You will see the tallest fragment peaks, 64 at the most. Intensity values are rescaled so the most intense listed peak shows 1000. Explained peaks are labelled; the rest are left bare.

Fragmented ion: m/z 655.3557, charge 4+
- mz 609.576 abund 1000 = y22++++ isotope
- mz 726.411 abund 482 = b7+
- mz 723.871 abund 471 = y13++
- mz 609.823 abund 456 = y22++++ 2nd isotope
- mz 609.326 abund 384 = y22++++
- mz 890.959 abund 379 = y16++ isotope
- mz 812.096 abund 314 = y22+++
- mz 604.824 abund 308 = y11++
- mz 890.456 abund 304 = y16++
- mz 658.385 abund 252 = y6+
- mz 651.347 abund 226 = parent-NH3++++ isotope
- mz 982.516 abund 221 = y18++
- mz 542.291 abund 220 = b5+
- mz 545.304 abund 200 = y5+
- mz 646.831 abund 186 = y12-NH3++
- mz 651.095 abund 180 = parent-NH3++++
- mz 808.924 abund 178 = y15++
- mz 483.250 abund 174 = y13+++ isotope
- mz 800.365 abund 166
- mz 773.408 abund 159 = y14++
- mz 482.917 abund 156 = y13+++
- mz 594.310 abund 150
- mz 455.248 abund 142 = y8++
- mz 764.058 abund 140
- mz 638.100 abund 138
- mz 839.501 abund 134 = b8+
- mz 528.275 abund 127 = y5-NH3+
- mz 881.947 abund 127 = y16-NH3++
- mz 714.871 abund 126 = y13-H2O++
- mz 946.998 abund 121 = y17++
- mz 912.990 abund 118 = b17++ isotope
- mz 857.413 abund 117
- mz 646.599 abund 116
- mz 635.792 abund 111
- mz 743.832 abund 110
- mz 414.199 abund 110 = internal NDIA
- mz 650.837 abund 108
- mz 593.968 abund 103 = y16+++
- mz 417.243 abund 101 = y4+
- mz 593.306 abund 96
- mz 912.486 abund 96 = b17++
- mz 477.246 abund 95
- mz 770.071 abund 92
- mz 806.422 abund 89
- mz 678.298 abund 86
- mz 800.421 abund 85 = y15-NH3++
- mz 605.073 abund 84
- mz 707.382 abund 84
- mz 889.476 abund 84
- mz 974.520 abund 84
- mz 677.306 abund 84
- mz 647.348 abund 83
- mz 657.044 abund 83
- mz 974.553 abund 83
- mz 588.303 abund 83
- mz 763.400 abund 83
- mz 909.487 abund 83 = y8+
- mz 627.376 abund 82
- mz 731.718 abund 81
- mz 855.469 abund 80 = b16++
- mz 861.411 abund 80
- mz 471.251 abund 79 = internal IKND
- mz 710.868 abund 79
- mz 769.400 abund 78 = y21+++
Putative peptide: AIKNDIAIYAVHTALDNHLQGVNK
Confidence: almost certain
Mods: none
Formula: C116H188N34O35
Theoretical neutral mass: 2617.3976 Da
Mass error: -1.5 ppm
Backbone bonds with an ion: 15 of 23
Neutral mass: 2617.394 Da

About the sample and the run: Sampled organism(s): Flavobacterium sp. F52. Experimental condition: strain: DSM2064 (UW101); material: whole cells; medium: minimal A medium with glucose. Protein cleavage by trypsin. Source instrument: Orbitrap Fusion.